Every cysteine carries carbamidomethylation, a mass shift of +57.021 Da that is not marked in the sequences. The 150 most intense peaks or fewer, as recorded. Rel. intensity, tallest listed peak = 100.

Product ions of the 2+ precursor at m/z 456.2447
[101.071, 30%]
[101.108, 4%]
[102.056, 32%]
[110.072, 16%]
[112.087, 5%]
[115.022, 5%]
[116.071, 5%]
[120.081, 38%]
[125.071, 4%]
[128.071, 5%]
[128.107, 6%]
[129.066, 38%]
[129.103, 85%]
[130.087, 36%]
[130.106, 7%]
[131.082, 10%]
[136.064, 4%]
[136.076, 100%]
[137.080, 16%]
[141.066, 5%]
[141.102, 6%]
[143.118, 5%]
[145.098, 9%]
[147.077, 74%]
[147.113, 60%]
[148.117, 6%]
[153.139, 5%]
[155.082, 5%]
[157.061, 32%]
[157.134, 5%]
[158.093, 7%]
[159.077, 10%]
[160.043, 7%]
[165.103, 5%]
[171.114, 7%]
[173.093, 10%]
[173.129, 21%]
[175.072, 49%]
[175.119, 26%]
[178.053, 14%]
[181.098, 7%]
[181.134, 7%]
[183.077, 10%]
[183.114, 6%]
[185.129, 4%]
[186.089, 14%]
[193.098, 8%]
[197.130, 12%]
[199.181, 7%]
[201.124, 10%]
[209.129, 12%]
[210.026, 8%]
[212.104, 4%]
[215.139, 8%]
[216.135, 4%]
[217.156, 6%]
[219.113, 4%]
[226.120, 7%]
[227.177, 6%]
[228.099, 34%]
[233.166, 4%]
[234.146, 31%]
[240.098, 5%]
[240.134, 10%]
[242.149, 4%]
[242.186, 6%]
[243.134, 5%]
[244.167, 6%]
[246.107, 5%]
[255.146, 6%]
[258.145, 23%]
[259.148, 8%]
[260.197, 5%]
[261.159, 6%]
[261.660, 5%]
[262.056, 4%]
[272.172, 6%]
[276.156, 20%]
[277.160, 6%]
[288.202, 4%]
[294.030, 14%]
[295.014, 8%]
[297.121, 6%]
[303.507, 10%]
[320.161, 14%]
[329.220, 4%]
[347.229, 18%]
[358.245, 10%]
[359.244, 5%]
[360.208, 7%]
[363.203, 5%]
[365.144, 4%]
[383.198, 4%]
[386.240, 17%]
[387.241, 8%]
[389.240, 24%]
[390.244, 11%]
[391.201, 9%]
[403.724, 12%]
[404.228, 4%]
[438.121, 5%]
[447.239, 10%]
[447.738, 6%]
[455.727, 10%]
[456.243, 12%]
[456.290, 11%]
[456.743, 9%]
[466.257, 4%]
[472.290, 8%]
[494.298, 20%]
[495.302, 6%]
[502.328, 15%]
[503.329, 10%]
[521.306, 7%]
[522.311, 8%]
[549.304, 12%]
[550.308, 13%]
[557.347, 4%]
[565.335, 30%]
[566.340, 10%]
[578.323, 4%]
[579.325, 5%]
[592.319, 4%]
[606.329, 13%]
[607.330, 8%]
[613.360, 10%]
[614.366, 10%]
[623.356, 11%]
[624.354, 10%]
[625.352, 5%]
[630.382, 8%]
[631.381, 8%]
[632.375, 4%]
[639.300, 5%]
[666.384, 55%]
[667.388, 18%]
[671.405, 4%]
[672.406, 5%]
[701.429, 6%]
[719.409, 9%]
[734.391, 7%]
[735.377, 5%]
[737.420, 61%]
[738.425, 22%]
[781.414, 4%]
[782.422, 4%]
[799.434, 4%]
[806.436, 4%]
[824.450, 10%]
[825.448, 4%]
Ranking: {"SSATAFLSK": "confident, 99%"}
Calculated mass: 910.4760 Da
Mass error: -1.3 ppm
Cleavages seen: 8 of 8
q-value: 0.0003
Order taken from the database: none
Assigned peaks: imm K (101.108); imm F (120.081); y1-H2O (129.103); y1-NH3 (130.087); y1-H2O iso1 (130.106); a2 (147.077); y1 (147.113); y1 iso1 (148.117); b2-H2O (157.061); b2 (175.072); y2-H2O (216.135); b3-H2O (228.099); y2 (234.146); b3 (246.107); TAF internal (320.161); y3-H2O (329.220); y3 (347.229); y7-H2O++ (360.208); ATAF internal (391.201); y8-H2O++ (403.724); y8-H2O++ iso1 (404.228); precursor-H2O++ (447.239); precursor-H2O++ iso1 (447.738); precursor++ (456.243); precursor++ iso1 (456.743); y4 (494.298); y4 iso1 (495.302); y5 (565.335); y5 iso1 (566.340); y6 (666.384); y6 iso1 (667.388); y7-H2O (719.409); y7 (737.420); y7 iso1 (738.425); y8-H2O (806.436); y8 (824.450); y8 iso1 (825.448)
Further peaks fit a co-eluting peptide: KISGYGQQLLEK (3+), giving b2 (242.186); y2 (276.156); b4 (386.240); y3 (389.240); y4 (502.328); b5 (549.304); b6 (606.329); y5 (630.382)

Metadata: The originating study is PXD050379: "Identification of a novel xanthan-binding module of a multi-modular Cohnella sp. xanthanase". The origin of the sample is Cohnella sp. Sample conditions: strain: 56 VKM B-36720; genome: JAZDQE000000000; material: culture supernatant (secretome); extract: in-gel tryptic digest. The proteins were cleaved with trypsin. The spectra come from Q Exactive HF, and fragmentation was by HCD.